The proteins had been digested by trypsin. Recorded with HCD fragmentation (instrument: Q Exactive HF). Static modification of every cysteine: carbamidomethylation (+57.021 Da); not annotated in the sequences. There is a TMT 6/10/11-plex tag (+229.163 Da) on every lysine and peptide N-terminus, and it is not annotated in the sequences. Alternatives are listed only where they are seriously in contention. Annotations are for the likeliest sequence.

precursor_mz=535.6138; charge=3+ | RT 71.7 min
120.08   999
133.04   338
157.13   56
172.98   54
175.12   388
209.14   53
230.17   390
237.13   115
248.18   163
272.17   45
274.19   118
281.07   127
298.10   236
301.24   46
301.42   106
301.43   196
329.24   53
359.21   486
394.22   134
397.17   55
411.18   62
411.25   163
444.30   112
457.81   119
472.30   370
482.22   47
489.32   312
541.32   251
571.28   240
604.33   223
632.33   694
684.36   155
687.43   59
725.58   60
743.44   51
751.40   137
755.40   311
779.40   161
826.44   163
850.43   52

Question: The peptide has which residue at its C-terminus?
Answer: R (arginine).

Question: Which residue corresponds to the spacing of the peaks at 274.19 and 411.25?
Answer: Gap: 137.06 | Match: histidine (H) | Residue mass: 137.06

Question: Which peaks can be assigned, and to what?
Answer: Imm-F 120.08, Imm-C(cam) 133.04, y1 175.12, internal HV-CO 209.14, intact tag 230.17, internal HV 237.13, y2 274.19, internal CH 298.10, b1 359.21, y3-NH3 394.22, internal CHV 397.17, internal LCH 411.18, y3 411.25, a2 444.30, b2 472.30, internal ALCH 482.22, y4 571.28, a3 604.33, b3 632.33, y5 684.36, a4 751.40, y6 755.40, b4 779.40, y7 826.44, b5 850.43

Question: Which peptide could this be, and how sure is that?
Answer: ELCFAALCHVR
Posterior probability: 99%
Alternative assignments: none in contention

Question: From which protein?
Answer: AP-4 complex subunit beta-1 (Ap4b1, Q9WV76), residues 291 to 301; it is shared, with other genes numbering 2.

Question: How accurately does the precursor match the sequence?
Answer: Error in ppm: +1.9 (calculated m/z 535.6128).

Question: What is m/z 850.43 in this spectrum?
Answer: The ion b5 accounts for m/z 850.43: the first 5 residues (ELCFA), charge 1+.